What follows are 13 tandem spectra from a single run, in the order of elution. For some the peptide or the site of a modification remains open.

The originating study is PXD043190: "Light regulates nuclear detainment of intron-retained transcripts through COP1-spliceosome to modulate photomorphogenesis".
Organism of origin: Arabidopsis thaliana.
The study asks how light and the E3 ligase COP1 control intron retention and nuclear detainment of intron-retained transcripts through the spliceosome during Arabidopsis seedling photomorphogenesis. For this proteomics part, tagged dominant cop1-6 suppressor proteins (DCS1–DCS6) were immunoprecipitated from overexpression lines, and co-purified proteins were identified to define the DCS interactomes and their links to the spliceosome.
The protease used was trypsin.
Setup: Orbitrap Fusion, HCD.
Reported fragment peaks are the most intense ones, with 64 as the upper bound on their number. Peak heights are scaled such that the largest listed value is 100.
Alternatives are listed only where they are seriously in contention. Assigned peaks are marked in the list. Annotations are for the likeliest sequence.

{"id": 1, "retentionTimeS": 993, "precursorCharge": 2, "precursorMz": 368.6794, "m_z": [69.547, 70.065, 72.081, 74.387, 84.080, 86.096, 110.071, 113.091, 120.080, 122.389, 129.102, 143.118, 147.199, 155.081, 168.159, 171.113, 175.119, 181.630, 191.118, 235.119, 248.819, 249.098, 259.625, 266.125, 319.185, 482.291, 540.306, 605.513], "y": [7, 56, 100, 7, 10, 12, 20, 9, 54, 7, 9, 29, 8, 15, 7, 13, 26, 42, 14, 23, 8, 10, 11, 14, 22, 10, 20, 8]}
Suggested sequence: none found

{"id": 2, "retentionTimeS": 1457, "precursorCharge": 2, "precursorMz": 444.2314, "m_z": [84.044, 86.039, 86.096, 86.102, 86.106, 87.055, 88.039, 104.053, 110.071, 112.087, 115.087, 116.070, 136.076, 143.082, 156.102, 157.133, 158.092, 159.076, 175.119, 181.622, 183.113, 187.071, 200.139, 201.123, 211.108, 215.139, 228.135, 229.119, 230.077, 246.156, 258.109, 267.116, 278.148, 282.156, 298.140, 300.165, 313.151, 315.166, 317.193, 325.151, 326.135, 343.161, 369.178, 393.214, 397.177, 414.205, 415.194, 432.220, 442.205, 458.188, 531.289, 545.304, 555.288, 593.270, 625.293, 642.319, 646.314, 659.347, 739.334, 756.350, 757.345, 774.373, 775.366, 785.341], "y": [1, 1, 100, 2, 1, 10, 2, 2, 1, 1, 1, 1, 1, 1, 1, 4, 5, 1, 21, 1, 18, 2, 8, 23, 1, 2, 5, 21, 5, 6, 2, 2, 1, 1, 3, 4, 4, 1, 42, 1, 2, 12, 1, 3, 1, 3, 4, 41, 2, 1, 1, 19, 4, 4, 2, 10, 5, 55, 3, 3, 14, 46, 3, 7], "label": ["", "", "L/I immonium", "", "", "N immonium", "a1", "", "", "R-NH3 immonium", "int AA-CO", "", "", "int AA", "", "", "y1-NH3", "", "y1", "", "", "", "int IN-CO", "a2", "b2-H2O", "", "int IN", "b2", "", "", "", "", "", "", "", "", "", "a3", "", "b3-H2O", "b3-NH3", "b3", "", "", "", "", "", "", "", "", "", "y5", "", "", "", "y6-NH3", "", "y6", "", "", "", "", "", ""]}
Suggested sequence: DINAALDR (prob. 0.55) / IDNAALDR (prob. 0.05)
These differ by one swap of neighbours.

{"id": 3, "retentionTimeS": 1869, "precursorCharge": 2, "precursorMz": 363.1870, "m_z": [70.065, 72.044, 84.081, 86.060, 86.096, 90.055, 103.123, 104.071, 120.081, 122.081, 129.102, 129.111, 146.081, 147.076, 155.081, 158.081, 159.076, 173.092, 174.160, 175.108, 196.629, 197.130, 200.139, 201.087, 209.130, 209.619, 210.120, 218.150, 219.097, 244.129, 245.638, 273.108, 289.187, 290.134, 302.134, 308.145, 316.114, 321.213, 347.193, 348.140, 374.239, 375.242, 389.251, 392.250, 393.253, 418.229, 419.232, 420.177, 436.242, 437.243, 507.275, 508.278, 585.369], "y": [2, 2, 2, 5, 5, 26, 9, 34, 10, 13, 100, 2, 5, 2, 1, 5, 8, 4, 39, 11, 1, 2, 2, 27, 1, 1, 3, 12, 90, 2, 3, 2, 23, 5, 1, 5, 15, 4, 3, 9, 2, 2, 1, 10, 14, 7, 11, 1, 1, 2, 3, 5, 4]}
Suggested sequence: none found

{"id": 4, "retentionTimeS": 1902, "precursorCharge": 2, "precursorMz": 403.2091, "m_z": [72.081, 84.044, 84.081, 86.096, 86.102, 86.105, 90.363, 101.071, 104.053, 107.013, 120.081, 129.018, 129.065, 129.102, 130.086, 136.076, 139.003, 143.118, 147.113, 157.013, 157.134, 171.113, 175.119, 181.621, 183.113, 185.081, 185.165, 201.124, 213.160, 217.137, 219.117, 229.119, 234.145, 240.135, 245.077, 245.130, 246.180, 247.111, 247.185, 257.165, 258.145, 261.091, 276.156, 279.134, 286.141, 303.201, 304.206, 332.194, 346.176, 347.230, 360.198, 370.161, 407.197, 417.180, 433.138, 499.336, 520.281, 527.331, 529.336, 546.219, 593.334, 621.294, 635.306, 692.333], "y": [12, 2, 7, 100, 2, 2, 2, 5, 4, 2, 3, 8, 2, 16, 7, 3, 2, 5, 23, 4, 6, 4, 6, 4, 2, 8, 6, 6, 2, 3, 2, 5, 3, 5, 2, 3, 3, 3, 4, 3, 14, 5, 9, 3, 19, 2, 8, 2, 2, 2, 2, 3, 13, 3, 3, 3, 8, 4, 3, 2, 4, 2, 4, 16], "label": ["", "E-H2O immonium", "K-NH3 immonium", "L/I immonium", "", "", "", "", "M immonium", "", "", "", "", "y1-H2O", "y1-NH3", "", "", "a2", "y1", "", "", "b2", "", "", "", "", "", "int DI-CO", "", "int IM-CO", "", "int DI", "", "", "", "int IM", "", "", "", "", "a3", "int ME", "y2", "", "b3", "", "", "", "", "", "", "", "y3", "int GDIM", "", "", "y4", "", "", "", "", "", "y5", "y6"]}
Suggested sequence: LGDIMEK (prob. 0.90)
Theoretical neutral mass: 804.4051 Da | Bond coverage: 6 of 6

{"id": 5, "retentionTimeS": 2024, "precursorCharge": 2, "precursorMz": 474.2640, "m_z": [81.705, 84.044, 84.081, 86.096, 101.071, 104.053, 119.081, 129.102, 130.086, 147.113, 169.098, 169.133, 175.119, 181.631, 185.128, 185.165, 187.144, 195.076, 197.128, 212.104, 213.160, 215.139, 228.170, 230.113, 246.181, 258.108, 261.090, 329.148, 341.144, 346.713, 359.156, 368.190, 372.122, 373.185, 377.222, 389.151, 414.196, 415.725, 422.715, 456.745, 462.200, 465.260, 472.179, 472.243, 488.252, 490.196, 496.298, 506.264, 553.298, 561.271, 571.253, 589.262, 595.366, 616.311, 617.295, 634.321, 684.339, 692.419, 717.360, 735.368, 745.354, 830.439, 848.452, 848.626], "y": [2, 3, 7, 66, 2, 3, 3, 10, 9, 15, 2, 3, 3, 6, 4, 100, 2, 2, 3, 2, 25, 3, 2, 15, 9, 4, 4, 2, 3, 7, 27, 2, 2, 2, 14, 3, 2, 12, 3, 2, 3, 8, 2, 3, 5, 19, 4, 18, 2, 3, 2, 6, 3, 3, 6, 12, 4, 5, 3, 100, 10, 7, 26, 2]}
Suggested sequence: no peptide assigned

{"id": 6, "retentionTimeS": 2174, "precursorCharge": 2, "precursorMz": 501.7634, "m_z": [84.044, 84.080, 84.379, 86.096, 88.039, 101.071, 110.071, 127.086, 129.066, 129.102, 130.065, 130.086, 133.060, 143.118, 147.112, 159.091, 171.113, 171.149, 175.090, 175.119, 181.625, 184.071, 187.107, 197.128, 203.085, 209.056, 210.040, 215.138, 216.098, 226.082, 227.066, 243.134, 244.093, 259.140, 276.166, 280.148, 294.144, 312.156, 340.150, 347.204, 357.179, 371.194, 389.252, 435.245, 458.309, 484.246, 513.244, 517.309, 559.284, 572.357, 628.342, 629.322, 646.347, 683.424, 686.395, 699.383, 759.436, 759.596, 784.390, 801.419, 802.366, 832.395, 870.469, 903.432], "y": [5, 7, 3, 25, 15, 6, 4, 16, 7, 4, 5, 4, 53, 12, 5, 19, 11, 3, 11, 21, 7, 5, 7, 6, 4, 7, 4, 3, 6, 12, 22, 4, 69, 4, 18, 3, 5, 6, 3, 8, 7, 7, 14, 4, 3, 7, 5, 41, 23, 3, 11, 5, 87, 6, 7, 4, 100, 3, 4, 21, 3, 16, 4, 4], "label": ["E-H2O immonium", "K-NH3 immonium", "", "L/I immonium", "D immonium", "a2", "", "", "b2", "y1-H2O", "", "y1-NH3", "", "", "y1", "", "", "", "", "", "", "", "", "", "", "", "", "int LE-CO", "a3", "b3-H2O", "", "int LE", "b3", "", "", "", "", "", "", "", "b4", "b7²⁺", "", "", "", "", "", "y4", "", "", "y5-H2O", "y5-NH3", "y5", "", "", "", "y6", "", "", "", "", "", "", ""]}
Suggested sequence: AGDLERVDK (prob. 0.80) / AGDLEVRDK (prob. 0.05)
These differ by one swap of neighbours.

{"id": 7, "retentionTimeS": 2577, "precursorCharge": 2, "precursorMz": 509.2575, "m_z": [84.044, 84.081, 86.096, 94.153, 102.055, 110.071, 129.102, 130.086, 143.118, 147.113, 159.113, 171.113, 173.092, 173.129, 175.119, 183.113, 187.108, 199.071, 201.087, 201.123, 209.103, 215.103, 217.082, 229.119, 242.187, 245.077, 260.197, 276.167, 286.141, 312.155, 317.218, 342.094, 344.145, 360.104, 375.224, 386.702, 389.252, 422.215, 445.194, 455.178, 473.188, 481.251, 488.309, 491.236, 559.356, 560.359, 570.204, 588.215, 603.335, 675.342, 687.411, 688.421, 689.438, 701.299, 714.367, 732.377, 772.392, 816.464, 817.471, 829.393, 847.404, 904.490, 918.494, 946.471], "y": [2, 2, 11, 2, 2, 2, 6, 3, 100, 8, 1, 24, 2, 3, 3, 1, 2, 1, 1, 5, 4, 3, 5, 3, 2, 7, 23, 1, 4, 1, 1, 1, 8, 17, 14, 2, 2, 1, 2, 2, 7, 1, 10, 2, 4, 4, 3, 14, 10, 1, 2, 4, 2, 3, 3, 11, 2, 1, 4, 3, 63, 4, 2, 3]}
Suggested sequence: no peptide assigned

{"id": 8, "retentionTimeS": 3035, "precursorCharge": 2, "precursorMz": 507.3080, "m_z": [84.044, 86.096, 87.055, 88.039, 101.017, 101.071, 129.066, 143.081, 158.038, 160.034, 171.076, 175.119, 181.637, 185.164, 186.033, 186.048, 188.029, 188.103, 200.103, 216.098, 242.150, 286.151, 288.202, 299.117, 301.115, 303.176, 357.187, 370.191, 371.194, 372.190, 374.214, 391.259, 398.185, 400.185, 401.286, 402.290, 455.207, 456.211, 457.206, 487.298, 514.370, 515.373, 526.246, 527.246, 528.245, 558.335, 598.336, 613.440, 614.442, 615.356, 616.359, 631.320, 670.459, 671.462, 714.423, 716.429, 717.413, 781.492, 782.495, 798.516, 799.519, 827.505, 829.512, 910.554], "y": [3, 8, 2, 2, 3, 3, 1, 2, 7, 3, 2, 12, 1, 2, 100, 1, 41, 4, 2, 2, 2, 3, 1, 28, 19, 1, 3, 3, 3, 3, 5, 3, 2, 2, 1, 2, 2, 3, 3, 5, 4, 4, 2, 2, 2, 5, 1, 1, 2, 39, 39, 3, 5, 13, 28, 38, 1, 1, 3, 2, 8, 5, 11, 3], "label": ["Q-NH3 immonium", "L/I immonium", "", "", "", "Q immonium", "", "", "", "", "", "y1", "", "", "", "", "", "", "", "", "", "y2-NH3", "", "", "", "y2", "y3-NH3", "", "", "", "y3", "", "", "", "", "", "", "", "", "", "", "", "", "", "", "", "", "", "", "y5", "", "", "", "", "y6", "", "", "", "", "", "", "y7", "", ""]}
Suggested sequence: SVIVIQAQR (prob. 0.85)
Theoretical neutral mass: 1012.6029 Da | Bond coverage: 6 of 8

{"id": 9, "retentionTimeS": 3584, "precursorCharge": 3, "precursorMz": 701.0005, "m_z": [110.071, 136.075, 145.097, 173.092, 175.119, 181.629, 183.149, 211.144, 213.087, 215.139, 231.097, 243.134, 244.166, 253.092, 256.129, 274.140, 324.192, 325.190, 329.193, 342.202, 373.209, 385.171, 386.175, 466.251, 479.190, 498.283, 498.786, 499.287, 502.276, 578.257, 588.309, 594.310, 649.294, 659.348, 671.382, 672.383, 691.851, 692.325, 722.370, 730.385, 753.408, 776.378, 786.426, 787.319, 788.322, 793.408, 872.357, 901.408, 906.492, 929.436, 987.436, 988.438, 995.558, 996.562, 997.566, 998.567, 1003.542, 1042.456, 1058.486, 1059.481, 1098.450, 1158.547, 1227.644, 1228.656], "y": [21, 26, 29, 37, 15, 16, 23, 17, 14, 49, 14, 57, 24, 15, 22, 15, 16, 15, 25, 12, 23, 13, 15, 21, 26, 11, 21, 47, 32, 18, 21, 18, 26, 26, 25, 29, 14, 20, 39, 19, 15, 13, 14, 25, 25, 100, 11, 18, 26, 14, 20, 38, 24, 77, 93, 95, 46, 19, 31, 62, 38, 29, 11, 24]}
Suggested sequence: not identified

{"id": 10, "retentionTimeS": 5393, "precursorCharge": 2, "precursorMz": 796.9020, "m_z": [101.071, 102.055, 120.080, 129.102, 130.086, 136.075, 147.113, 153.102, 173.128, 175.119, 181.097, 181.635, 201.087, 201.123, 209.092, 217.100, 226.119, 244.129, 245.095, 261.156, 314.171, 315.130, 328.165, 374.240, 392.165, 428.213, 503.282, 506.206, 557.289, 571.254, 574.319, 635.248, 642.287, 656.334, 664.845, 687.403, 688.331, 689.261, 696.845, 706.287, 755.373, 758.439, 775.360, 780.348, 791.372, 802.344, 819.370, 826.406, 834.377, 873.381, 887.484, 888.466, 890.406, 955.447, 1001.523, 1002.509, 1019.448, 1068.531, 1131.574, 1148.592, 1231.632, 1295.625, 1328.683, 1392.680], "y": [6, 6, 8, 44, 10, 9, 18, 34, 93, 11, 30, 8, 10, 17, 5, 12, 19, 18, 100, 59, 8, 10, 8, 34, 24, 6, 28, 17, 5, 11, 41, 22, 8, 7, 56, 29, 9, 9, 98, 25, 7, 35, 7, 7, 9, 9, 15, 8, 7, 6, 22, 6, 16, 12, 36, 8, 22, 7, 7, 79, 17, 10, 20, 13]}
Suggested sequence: unknown

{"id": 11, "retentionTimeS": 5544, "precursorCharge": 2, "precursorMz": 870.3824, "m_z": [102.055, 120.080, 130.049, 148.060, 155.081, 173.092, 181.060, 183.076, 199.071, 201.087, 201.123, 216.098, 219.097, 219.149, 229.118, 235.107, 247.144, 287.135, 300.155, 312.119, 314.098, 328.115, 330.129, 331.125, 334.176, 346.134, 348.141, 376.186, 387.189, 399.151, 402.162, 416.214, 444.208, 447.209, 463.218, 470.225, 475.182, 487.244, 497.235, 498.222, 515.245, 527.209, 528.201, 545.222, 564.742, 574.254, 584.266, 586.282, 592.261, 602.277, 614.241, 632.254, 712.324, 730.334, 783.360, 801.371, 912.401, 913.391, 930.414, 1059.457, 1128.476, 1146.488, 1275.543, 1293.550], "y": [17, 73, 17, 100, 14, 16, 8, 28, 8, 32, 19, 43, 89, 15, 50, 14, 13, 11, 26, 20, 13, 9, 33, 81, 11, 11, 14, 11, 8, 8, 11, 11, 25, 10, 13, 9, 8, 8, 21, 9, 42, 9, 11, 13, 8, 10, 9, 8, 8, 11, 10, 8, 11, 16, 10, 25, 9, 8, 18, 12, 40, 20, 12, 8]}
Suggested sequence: unassigned

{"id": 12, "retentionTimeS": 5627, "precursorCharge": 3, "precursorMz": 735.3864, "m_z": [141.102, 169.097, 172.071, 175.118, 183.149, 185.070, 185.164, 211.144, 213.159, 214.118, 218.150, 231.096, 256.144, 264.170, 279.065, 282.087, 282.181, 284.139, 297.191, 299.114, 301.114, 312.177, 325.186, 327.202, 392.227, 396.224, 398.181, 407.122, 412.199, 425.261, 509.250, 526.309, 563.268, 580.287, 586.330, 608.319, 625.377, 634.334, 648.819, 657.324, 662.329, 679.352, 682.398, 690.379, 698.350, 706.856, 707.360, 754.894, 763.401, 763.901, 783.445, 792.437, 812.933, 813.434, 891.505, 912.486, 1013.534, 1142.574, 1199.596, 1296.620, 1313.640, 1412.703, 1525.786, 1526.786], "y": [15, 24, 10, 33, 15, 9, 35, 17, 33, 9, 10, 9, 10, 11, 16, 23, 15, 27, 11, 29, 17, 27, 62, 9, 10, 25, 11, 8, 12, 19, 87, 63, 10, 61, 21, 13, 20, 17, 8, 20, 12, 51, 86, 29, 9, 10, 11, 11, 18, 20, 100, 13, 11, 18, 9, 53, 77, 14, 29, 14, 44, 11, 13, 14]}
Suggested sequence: none found

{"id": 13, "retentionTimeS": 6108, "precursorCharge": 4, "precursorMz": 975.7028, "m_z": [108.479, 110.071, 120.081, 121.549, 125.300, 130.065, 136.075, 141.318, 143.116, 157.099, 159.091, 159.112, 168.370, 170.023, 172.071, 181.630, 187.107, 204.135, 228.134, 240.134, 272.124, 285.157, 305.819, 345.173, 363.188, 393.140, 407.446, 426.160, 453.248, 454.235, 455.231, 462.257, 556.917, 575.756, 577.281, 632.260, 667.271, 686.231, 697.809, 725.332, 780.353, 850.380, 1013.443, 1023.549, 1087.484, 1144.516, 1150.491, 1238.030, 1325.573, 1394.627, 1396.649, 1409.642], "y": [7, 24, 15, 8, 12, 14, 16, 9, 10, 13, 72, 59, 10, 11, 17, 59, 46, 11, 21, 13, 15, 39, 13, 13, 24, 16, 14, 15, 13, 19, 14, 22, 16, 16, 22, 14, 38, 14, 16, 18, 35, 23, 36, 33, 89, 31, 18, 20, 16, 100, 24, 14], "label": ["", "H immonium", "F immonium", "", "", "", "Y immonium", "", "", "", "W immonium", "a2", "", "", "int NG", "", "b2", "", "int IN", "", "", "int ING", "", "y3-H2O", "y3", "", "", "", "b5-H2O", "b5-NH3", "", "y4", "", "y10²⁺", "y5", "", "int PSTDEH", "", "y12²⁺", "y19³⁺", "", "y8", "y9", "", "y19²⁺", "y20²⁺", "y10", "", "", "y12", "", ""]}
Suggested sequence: SVINGITNGINVDEWNPSTDEHIPFHYSADDVSEK (prob. 0.90)
Theoretical neutral mass: 3898.7922 Da | Bond coverage: 10 of 34